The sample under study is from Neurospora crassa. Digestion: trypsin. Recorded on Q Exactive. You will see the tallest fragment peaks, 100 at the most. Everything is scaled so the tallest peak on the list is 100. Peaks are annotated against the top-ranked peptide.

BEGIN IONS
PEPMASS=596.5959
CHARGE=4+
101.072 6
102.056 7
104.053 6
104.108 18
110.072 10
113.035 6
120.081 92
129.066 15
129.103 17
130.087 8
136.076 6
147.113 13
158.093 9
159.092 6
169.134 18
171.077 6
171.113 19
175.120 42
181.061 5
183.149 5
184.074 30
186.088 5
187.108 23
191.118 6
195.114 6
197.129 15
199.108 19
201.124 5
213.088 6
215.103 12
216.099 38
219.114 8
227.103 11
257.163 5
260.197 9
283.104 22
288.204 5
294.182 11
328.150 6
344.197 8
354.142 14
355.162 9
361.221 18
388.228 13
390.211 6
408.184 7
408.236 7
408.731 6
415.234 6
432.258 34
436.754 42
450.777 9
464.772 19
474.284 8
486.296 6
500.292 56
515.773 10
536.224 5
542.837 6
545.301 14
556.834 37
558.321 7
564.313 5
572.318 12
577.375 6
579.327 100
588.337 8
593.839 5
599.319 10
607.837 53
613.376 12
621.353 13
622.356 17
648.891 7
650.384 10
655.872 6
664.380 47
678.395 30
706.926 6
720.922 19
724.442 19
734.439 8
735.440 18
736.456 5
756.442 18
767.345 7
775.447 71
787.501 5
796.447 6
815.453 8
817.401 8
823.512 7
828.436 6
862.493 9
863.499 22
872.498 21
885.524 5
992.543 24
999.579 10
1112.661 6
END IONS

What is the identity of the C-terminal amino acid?
It is arginine (R).

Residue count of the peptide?
22 amino acid residues.

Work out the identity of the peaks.
175.120  y1
361.221  y3
432.258  y4
579.327  y5
678.395  y6
775.447  y7
388.228  y7^2
872.498  y8
436.754  y8^2
216.099  b2
515.773  b9^2
572.318  b10^2
607.837  b11^2
664.380  b12^2
720.922  b13^2
756.442  b14^2
158.093  y1-NH3
257.163  y2-NH3
344.197  y3-NH3
415.234  y4-NH3
390.211  b7-NH3^2
599.319  b11-NH3^2
655.872  b12-NH3^2
169.134  int PV-CO
187.108  int SV
191.118  int FA-CO
195.114  int PP
197.129  int PV
213.088  int PD
219.114  int FA
294.182  int PPV
110.072  immonium H
120.081  immonium F

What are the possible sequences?
TNPDLVRPHLALLAPPVFASVR
Estimated probability: 99%
Could also be: none in contention